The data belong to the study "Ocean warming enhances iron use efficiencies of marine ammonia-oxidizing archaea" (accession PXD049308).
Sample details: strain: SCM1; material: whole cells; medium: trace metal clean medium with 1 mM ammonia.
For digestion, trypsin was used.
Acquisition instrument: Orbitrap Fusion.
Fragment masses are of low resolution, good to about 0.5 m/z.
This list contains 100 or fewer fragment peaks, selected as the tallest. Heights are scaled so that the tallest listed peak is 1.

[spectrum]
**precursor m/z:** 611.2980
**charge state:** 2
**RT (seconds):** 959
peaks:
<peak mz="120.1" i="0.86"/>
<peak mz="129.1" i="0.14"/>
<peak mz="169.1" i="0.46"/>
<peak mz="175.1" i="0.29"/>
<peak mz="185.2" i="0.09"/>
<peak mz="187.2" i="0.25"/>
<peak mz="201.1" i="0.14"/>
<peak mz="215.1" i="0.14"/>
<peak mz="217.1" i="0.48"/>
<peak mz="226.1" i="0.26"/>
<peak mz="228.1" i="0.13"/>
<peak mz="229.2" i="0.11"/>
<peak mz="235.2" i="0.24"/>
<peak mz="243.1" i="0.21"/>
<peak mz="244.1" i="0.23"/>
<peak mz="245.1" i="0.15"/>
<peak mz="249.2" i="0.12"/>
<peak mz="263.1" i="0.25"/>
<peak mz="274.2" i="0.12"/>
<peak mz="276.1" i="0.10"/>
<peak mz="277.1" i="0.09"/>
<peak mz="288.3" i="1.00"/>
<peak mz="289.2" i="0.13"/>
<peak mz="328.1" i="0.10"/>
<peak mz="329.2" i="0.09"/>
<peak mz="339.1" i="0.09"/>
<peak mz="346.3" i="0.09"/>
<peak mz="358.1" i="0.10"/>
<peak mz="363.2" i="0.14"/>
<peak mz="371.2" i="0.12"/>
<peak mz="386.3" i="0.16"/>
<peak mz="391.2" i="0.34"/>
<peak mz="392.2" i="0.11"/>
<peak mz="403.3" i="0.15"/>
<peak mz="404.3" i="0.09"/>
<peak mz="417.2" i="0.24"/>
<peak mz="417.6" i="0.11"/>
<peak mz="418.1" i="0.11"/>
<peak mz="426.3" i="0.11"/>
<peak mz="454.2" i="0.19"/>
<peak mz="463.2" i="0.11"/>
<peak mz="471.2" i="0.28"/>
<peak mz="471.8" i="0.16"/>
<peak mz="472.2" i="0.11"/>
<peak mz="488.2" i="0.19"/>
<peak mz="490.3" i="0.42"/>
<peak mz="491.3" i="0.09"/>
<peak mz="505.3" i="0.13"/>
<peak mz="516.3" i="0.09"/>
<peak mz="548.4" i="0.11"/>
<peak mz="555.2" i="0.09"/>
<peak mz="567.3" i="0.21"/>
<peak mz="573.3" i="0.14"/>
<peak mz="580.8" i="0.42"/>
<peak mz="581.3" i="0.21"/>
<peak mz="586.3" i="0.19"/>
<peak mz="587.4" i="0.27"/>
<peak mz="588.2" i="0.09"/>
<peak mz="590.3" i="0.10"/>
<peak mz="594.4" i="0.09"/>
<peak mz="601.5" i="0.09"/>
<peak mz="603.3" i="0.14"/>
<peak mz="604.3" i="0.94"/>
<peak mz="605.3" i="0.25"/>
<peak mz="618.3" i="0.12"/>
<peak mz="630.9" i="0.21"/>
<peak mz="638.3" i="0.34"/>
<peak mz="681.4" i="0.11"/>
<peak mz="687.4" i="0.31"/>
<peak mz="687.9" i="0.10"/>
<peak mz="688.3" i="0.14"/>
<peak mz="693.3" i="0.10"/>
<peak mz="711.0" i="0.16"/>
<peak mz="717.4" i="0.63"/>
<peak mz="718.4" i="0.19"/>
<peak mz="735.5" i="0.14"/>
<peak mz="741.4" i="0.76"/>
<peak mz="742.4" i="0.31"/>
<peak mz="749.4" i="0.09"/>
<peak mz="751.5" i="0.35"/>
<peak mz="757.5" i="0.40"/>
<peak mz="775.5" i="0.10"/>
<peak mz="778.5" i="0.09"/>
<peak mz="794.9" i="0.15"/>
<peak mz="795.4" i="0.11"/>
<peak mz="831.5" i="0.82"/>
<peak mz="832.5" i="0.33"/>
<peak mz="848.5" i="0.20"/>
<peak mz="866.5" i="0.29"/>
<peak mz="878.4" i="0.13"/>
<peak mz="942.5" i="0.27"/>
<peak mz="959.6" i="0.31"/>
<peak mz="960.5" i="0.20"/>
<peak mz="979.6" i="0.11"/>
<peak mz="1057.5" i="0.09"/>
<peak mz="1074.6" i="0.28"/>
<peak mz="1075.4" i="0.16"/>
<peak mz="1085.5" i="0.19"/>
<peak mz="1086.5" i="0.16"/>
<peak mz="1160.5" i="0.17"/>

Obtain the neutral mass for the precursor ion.
1220.581 Da, obtained as 2 × (m/z − 1.00728).

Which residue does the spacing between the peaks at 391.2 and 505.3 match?
Observed 114.1, residue mass 114.0, matched to asparagine (N).

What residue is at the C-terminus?
Arginine, symbol R.

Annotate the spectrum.
175.1	y1+
288.3	y2+
403.3	y3+
490.3	y4+
604.3	y5+
717.4	y6+
831.5	y7+
959.6	y8+
1074.6	y9+
263.1	b2+
391.2	b3+
505.3	b4+
618.3	b5+
386.3	y3-NH3+
586.3	y5-H2O+
942.5	y8-NH3+
1057.5	y9-NH3+
488.2	b4-NH3+
235.2	a2+
363.2	a3+
392.2	b3+ iso1
491.3	y4+ iso1
605.3	y5+ iso1
718.4	y6+ iso1
832.5	y7+ iso1
960.5	y8+ iso1
1075.4	y9+ iso1

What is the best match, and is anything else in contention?
FDQNLNSDLR, probability 0.99